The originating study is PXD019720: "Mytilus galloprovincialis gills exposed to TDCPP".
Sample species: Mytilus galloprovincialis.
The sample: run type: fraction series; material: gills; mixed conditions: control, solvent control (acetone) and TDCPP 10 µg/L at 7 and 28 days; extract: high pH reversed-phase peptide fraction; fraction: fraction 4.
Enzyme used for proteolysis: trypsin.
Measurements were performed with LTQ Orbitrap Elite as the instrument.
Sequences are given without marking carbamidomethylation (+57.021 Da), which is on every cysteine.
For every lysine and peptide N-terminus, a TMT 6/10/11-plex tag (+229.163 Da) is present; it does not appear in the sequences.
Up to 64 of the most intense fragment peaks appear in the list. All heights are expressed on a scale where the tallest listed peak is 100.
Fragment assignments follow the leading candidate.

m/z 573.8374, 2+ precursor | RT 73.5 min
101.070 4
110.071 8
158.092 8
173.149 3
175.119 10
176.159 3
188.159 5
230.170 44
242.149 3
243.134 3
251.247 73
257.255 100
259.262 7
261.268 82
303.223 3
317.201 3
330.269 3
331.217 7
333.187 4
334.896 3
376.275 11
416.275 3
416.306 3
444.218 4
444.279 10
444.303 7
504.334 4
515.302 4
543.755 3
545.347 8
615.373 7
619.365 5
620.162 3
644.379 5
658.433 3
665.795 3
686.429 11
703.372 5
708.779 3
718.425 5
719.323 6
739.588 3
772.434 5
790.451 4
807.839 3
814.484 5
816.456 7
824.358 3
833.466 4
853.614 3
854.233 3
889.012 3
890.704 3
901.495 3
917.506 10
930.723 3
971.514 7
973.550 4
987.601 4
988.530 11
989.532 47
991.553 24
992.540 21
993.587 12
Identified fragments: y1 +R 175.12, y3 +SA 333.19, y6 +EIQ 703.37, y7 +L 816.46, b1 +T 331.22, b2 +L 444.30, b4 +EI 686.43, b5 +Q 814.48, y1-NH3 158.09, y4-NH3 444.22, a1 303.22, a2 416.31, a3 545.35, a4 658.43, imm Q 101.07, tag ion 230.17
Plausible peptides: {"TLEIQSAR": 0.90}
Mods: only the fixed ones
Molecular formula: C46[13C]4H88N13[15N]O16
Backbone bonds with an ion: 5 of 7
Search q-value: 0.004
Protein: Uncharacterized protein (MGAL_10B014108, A0A8B6GID5)
Location: 78-85
Organism: Mytilus galloprovincialis